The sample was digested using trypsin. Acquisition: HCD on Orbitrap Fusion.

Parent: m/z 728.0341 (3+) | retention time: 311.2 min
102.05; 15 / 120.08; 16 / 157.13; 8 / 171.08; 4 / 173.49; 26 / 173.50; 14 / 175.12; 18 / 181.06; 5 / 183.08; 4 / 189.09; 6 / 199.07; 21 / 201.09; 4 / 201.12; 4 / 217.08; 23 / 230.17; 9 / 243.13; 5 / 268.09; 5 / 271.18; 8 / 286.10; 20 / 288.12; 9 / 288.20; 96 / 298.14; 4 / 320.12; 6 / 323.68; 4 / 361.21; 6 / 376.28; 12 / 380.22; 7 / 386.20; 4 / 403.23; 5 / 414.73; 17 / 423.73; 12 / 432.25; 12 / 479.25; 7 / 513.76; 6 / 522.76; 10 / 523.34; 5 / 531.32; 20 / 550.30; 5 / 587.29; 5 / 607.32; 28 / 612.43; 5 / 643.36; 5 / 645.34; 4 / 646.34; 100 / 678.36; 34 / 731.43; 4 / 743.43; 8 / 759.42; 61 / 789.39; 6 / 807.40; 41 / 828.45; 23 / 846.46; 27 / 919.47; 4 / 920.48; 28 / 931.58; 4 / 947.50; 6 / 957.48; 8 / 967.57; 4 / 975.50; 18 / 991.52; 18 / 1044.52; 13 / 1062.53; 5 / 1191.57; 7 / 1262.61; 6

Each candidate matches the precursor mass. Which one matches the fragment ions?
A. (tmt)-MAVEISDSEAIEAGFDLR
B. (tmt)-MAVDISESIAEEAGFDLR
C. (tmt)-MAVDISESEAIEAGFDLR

Chosen: C ((tmt)-MAVDISESEAIEAGFDLR). The matched b and y ions number 16 for A, 15 for B and 19 for C.

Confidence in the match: 99%
Fragment ions: imm(E) 102.05 | imm(F) 120.08 | y1 175.12 | int. EA-H2O 183.08 | int. SE-CO 189.09 | int. SE-H2O 199.07 | int. EA 201.09 | int. IS 201.12 | int. SE 217.08 | intact tag 230.17 | int. IE 243.13 | y2-NH3 271.18 | int. SEA 288.12 | y2 288.20 | int. GFD 320.12 | b1 361.21 | y3-NH3 386.20 | y3 403.23 | b2 432.25 | b3 531.32 | y4 550.30 | y5 607.32 | b4 646.34 | y6 678.36 | a5 731.43 | b5 759.42 | y7-H2O 789.39 | y7 807.40 | b6-H2O 828.45 | b6 846.46 | y8 920.48 | a7 947.50 | b7-H2O 957.48 | b7 975.50 | y9 991.52 | b8-H2O 1044.52 | b8 1062.53 | b9 1191.57 | b10 1262.61